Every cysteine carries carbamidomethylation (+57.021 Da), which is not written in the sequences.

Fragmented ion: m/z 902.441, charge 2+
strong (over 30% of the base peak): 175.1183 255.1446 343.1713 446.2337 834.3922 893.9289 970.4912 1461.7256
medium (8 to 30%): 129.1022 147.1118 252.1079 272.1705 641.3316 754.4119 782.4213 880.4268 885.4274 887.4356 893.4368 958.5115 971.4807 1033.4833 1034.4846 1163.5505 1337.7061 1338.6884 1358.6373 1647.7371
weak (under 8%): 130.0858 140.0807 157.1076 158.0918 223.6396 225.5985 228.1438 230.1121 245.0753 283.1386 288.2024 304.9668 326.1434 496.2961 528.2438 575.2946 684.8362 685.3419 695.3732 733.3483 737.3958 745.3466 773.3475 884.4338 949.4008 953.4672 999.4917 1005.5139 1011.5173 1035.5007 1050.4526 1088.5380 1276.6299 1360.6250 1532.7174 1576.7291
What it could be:
* RADANLLTDTGTESSPR (confident)
Chemical formula: C72H122N24O30 | Share of listed intensity explained: 66% | Cleavages seen: 10 of 16 | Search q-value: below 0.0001 | Source protein: Exosome complex component RRP46 (Exosc5, Q9CRA8) | Taxon: Mus musculus | Residues whose order the peaks leave open: R1-A2, A4-N5, T8-D9, G11-E13
Peak annotations:
175.1183 y1
272.1705 y2
446.2337 y4
733.3483 y7
834.3922 y8
1050.4526 y10
1163.5505 y11
1276.6299 y12
1461.7256 y14
1576.7291 y15
228.1438 b2
343.1713 b3
528.2438 b5
641.3316 b6
754.4119 b7
970.4912 b9
1358.6373 b13
1532.7174 b15
157.1076 y1-H2O
158.0918 y1-NH3
255.1446 y2-NH3
326.1434 b3-NH3
737.3958 b7-NH3
953.4672 b9-NH3
893.4368 precursor-H2O²⁺
893.9289 precursor-NH3²⁺

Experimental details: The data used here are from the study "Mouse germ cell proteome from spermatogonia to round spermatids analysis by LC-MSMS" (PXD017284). The sample derives from Mus musculus. The sample: material: male germ cells; fraction: fraction 1. Digestion: trypsin. Acquisition: HCD on Q Exactive HF.